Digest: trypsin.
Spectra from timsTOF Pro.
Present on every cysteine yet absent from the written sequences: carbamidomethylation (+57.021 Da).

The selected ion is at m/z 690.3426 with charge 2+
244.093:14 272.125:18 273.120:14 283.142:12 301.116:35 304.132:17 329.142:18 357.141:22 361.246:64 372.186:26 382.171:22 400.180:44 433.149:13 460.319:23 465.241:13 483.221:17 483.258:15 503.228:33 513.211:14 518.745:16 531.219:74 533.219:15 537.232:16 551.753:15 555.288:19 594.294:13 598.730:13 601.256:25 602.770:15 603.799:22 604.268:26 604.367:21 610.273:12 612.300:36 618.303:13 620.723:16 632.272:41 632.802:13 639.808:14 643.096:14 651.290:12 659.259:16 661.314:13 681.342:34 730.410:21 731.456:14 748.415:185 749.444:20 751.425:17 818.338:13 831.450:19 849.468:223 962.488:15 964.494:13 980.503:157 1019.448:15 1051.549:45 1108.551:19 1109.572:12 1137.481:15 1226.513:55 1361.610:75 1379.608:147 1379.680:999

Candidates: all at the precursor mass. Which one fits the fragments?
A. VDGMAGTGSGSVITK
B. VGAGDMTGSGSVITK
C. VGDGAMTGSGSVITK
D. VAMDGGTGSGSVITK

Answer: C, VGDGAMTGSGSVITK.

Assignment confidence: almost certain
Annotated peaks: 361.25 -> y3; 460.32 -> y4; 604.37 -> y6; 748.42 -> y8; 849.47 -> y9; 980.50 -> y10; 1051.55 -> y11; 1108.55 -> y12; 612.30 -> y13^2; 272.13 -> b3; 329.14 -> b4; 400.18 -> b5; 531.22 -> b6; 632.27 -> b7; 1019.45 -> b12; 730.41 -> y8-18; 831.45 -> y9-18; 962.49 -> y10-18; 382.17 -> b5-18; 513.21 -> b6-18; 372.19 -> a5; 503.23 -> a6; 681.34 -> p-18^2; 1379.68 -> p; 244.09 -> internal-DGA; 301.12 -> internal-GDGA; 304.13 -> internal-AMT